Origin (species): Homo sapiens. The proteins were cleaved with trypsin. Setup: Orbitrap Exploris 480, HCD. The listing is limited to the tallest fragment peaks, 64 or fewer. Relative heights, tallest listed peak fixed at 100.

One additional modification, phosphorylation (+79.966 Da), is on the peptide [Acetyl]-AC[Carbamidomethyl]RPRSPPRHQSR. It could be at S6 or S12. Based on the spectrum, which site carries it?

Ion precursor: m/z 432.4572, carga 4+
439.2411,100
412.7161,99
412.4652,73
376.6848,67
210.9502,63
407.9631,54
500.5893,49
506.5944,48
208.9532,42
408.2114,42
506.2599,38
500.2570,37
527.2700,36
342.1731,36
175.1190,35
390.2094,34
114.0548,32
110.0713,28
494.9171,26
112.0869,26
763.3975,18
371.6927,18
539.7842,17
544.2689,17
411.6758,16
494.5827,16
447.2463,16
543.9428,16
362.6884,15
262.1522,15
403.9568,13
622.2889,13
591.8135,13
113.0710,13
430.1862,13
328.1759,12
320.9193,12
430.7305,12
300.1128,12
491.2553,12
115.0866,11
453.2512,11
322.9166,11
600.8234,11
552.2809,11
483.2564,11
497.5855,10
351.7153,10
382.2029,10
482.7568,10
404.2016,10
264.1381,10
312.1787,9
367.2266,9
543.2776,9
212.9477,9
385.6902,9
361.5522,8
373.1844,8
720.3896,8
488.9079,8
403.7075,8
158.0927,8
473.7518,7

y3 at 390.2094, y7(2+) at 439.2411 and y4 at 527.2700: consistent with S6, not with S12. Localized to S6: [Acetyl]-AC[Carbamidomethyl]RPRS[Phospho]PPRHQSR.

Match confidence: 0.99
Fragment matches:
mz,ion
110.0713,immonium H
112.0869,immonium R-NH3
114.0548,b1
158.0927,y1-NH3
175.1190,y1
262.1522,y2
264.1381,y4(2+)
342.1731,b5(2+)
373.1844,y3-NH3
376.6848,b6-H3PO4(2+)
382.2029,y6-NH3(2+)
390.2094,y3
407.9631,precursor-H3PO4(4+)
408.2114,precursor-H3PO4(4+) iso1
430.1862,b3
430.7305,y7-NH3(2+)
439.2411,y7(2+)
473.7518,y8-H3PO4(2+)
527.2700,y4
763.3975,y6-NH3